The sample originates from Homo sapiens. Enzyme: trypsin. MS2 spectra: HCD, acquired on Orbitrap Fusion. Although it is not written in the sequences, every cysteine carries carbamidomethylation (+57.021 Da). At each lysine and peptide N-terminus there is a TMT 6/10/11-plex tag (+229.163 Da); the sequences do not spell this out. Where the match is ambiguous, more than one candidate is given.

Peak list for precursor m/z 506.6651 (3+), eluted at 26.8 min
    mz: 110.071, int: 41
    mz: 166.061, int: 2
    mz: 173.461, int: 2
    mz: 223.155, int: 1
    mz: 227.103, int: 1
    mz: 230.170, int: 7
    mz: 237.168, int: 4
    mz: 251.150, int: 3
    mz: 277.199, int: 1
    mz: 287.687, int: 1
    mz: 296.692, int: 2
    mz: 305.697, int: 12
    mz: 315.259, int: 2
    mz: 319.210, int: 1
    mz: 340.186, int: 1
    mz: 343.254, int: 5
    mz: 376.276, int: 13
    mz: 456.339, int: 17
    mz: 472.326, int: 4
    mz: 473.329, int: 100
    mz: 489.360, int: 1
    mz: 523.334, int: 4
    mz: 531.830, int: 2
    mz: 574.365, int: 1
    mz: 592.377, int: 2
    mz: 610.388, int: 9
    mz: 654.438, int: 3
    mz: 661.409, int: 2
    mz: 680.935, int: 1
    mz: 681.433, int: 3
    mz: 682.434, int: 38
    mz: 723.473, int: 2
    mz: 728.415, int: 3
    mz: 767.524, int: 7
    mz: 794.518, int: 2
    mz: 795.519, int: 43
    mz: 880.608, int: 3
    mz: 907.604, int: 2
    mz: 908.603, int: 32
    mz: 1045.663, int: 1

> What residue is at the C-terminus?
K, lysine.

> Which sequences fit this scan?
ILPEIIHPK
Conf.: firm, 99%

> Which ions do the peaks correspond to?
* 110.071 = imm H
* 223.155 = internal IH-28
* 227.103 = internal PE
* 230.170 = whole tag
* 237.168 = y(2)^2
* 251.150 = internal IH
* 305.697 = y(3)^2
* 315.259 = a(1)
* 340.186 = internal LPE
* 343.254 = b(1)
* 376.276 = y(1)
* 456.339 = b(2)
* 473.329 = y(2)
* 523.334 = b(7)^2
* 531.830 = y(7)^2
* 592.377 = y(3)-18
* 610.388 = y(3)
* 654.438 = a(4)
* 682.434 = b(4)
* 723.473 = y(4)
* 767.524 = a(5)
* 795.519 = b(5)
* 880.608 = a(6)
* 908.603 = b(6)
* 1045.663 = b(7)

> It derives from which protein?
Maestro heat-like repeat-containing protein family member 2B (MROH2B, Q7Z745), residues 536 to 544.

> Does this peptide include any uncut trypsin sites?
No missed cleavages.

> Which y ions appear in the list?
y1, y2, y3, y4 and y7.